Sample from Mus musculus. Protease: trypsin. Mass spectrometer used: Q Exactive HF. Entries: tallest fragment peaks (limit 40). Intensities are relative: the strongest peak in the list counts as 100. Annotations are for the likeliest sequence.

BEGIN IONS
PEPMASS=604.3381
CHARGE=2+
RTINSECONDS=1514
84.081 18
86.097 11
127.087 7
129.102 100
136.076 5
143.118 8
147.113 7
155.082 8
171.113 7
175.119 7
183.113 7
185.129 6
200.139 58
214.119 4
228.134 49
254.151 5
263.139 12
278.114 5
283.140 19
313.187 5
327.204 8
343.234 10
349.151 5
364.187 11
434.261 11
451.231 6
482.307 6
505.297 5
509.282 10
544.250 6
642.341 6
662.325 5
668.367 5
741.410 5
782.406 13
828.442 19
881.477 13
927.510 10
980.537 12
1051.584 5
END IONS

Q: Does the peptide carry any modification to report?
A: Yes (carbamidomethylation on the N-terminus).

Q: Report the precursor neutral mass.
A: The m/z less the proton mass (1.00728), all multiplied by 2, is 1206.662 Da.

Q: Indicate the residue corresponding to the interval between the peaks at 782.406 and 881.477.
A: The observed gap, 99.071, agrees with the residue mass of valine (V), 99.068.

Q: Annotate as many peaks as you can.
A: 84.081 [Imm-K-NH3] | 129.102 [a1] | 136.076 [Imm-Y] | 143.118 [AV-CO internal] | 147.113 [y1] | 171.113 [AV internal] | 200.139 [a2] | 214.119 [VN internal] | 228.134 [b2] | 278.114 [NY internal] | 313.187 [VVN internal] | 327.204 [b3] | 349.151 [NYA internal] | 434.261 [y4] | 505.297 [y5] | 668.367 [y6] | 782.406 [y7] | 881.477 [y8] | 980.537 [y9] | 1051.584 [y10]

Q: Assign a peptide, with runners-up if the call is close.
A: {"[+57.0215]-VAVVNYASTVK": 0.85}